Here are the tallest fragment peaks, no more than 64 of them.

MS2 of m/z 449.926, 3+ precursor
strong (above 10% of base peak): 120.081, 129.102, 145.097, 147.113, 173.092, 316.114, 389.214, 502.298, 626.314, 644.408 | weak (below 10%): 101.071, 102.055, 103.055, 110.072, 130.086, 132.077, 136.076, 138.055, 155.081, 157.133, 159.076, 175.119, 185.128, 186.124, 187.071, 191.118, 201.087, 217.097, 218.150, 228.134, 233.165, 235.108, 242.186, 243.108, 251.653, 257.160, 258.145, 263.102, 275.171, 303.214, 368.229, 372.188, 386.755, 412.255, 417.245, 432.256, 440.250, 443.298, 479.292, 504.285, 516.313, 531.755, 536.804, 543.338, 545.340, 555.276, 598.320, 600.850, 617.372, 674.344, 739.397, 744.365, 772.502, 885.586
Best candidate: FDAEIKVIERK
P(correct): 0.99
Modifications: none
Formula: C61H102N16O18
Cleavages seen: 9 of 10
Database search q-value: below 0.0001
Source protein: Uncharacterized protein (VSAL_II0552, B6ERH3)
Precursor neutral mass: 1346.756 Da
Order not fixed by the main ion series: A3-E4
Identified fragments: 102.06 = imm. E, 120.08 = imm. F, 129.10 = y1-18, 130.09 = y1-17, 147.11 = y1, 235.11 = a2, 263.10 = b2, 303.21 = y2, 316.11 = int. DAE, 386.76 = y6^2+, 432.26 = y3, 443.30 = y7^2+, 543.34 = y9^2+, 545.34 = y4, 600.85 = y10^2+, 644.41 = y5, 772.50 = y6, 885.59 = y7

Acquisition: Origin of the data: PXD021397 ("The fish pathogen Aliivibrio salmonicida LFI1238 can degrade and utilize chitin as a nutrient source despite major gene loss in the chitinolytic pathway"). organism=Aliivibrio salmonicida LFI1238. Sample conditions: strain: LFI1238; medium: minimal medium with 1% beta-chitin as sole carbon source; time: mid-exponential phase. The proteins underwent trypsin digestion. Which instrument and fragmentation? Q Exactive and HCD.